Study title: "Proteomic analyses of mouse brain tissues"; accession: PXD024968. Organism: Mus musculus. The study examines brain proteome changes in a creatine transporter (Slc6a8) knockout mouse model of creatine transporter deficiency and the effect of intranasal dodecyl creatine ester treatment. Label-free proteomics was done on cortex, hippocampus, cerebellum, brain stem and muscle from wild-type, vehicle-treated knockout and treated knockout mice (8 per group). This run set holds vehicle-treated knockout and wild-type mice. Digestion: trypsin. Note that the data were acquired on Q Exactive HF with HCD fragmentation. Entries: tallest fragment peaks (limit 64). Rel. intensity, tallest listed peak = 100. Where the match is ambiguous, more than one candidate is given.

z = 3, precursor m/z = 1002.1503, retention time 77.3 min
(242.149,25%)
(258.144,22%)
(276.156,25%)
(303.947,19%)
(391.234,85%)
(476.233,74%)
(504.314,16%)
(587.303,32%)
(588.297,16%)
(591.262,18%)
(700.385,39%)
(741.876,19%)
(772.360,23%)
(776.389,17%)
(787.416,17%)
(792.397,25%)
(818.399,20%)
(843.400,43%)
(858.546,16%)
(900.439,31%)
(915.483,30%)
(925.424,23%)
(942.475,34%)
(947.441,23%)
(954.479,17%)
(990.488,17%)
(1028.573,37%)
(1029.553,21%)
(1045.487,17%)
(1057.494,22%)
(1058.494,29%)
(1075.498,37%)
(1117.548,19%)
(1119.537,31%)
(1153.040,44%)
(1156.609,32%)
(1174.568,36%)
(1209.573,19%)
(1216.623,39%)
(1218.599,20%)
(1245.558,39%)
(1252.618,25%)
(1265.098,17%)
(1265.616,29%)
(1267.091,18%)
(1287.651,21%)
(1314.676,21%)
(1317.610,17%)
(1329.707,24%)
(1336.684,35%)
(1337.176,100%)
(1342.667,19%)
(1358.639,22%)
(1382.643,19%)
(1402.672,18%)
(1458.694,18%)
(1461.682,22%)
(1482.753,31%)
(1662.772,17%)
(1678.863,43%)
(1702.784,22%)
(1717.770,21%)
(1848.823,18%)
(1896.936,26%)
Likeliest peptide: KLETDISQIQGEMEDIVQEARN(+0.98)AEEK, secure, 98%
Calculated mass: 3003.4343 Da
Explained intensity: 43%
Bonds covered: 18 of 25
Measured neutral mass: 3003.429 Da
Residues the ladder does not order: K1-E3, G11-E12, M13-E14, A20-R21, A23-E24, E25-K26
Identified fragments: 242.149 (QI internal) | 258.144 (y(2)-H2O+) | 276.156 (y(2)+) | 476.233 (y(4)+) | 587.303 (b(5)+) | 591.262 (y(5)+) | 700.385 (b(6)+) | 787.416 (b(7)+) | 818.399 (y(7)+) | 915.483 (b(8)+) | 947.441 (y(8)+) | 1028.573 (b(9)+) | 1045.487 (y(18)++) | 1057.494 (y(9)-H2O+) | 1058.494 (y(9)-H2O+ isotope) | 1075.498 (y(9)+) | 1153.040 (y(20)++) | 1156.609 (b(10)+) | 1174.568 (y(10)+) | 1209.573 (y(21)++) | 1265.098 (b(22)++) | 1267.091 (y(22)++) | 1287.651 (y(11)+) | 1317.610 (y(23)++) | 1342.667 (b(12)+) | 1402.672 (y(12)+) | 1662.772 (y(14)+) | 1717.770 (b(15)+) | 1848.823 (y(16)+)